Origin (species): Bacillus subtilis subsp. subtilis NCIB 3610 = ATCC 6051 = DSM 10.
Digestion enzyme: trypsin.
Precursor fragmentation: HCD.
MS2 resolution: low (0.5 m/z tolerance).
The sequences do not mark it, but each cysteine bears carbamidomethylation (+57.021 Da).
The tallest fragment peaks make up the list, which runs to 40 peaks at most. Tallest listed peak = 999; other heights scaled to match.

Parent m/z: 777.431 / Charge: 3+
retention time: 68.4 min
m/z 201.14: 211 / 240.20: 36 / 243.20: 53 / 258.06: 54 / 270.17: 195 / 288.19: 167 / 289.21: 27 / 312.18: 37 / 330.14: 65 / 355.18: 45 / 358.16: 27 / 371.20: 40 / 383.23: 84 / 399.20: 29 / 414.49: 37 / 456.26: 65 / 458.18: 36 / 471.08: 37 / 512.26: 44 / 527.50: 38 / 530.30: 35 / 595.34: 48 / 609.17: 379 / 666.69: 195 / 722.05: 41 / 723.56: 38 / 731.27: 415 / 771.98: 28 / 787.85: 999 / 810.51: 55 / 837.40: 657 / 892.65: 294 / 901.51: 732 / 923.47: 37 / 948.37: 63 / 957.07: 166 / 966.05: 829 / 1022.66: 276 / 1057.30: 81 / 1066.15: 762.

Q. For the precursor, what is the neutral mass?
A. That works out to 2329.271 Da: (m/z − 1.00728) × 3.

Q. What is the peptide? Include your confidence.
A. SLSLEQVLEDYIISAGRPALR (prob. 0.95)

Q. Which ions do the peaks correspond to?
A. b2 (201.14), b3-H2O or y2-H2O (270.17), y2 or b3 (288.19), b4-H2O (383.23), y8²⁺ (414.49), y4 (456.26), y9²⁺ (471.08), b5-H2O (512.26), y10²⁺ (527.50), b5 (530.30), y11²⁺ (609.17), y12²⁺ (666.69), y13-H2O²⁺ (722.05), y13²⁺ (731.27), y14²⁺ (787.85), y8-NH3 (810.51), y15²⁺ (837.40), y9-NH3 (923.47)